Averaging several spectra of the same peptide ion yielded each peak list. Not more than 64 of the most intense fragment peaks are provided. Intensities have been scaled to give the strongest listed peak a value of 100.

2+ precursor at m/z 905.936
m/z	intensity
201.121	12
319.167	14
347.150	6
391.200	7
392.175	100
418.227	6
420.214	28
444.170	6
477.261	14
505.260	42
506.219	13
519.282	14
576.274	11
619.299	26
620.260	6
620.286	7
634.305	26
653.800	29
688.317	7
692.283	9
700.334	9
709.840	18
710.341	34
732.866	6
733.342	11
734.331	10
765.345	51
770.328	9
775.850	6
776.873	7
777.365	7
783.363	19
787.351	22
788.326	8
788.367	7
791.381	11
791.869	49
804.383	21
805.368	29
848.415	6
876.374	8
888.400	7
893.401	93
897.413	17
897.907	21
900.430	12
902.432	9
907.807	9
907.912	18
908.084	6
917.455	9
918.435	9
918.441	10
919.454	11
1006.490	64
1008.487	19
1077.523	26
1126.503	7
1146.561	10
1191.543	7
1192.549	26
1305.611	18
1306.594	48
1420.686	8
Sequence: DLYINN[+0.9840]AIQMDVTGSR
Confidence: moderate, 75%
Lower-ranked matches: DLYIN[+0.9840]NAIQMDVTGSR (very low, 20%)
The site of the modification is ambiguous.
Interpreted peaks for the leading candidate: a2 201.121, y3 319.167, b3 392.175, y4 420.214, a4 477.261, b4 505.260, internal YINN[+0.9840] 506.219, y5 519.282, b5 619.299, y6 634.305, y12++ 653.800, y13++ 710.341, b6 734.331, y7 765.345, a7 777.365, y14-NH3++ 783.363, b7-H2O 787.351, b7-NH3 788.326, b7-H2O isotope 788.367, y14++ 791.869, b7 805.368, y15++ 848.415, y8-NH3 876.374, y8 893.401, precursor-NH3++ 897.413, precursor-NH3++ isotope 897.907, b8-H2O 900.430, b8 918.441, b8 isotope 919.454, y9 1006.490, y10 1077.523, y11 1192.549, y12 1306.594

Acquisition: Sample origin: Zea mays. Ion dissociation was performed by CID.